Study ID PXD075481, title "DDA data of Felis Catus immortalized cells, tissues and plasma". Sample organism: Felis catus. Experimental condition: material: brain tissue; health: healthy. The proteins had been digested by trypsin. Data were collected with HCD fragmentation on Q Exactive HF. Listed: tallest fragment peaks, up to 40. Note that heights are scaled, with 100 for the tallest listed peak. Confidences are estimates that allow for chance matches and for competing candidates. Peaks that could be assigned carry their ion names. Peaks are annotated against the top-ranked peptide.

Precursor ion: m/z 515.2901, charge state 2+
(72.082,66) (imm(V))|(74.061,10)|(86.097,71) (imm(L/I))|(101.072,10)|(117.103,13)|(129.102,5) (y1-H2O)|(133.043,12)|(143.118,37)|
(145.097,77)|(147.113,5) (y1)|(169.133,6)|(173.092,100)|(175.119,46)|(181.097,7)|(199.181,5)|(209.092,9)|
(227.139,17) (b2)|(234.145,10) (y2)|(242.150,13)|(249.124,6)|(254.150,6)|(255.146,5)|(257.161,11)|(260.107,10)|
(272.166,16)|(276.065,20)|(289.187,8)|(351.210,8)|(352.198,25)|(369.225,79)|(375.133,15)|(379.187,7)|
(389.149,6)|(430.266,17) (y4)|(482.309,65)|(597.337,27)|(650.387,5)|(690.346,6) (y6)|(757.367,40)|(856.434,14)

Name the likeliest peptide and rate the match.
(+42.01)-ALIMEPVSK
P(correct): 99%
Next best: none found
Further peaks fit a co-eluting peptide: TAVC(+57.02)DIPPR, charge 2, m/z 514.76; its peaks: 173.092 is b2, 175.119 is y1, 369.225 is y3, 482.309 is y4, 597.337 is y5, 757.367 is y6, 856.434 is y7